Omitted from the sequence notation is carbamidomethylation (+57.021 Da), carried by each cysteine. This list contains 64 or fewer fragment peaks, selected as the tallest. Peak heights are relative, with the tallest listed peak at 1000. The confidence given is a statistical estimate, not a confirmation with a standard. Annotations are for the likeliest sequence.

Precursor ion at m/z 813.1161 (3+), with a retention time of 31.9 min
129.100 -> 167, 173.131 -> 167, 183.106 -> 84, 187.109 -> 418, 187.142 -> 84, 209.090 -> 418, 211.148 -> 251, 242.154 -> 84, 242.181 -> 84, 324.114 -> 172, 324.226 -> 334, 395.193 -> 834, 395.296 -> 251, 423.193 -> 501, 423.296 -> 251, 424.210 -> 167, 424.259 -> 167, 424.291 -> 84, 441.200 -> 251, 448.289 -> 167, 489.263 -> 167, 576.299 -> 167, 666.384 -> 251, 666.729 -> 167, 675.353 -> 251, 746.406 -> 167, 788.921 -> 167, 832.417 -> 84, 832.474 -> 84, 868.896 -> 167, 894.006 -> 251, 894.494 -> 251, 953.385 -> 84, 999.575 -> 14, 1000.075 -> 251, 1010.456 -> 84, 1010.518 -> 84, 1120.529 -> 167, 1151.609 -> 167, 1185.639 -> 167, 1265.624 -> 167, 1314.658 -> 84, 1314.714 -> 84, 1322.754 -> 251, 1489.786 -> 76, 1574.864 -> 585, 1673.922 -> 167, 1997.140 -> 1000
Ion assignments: 1997.140 y18; 1574.864 y14; 423.193 b4-H2O; 209.090 b2-H2O; 324.226 int. PLI; 423.296 int. VPLI; 441.200 b4; 894.006 y16^2+; 324.114 b3-H2O; 489.263 y4; 576.299 y10^2+; 746.406 b7-H2O; 1151.609 y10; 1265.624 y11; 1673.922 y15
Candidate peptides:
1. EPDVPLIVPIVNPEHLSVVENK: 90%
Mods: none
Bond coverage: 7 of 21
Observed mass: 2436.326 Da

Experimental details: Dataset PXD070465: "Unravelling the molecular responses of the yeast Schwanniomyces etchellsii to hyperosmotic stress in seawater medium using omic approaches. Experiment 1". Schwanniomyces etchellsii was grown in freshwater-based (YPD) or seawater-based (SW-YPD) medium and sampled at different growth stages. Proteomes were compared to find molecular features behind its halotolerance. Sample details: organism: Schwanniomyces etchellsii; strain: CECT 11406; material: yeast cells. Digestion: trypsin. The experiment used TripleTOF 6600+ as its mass spectrometer.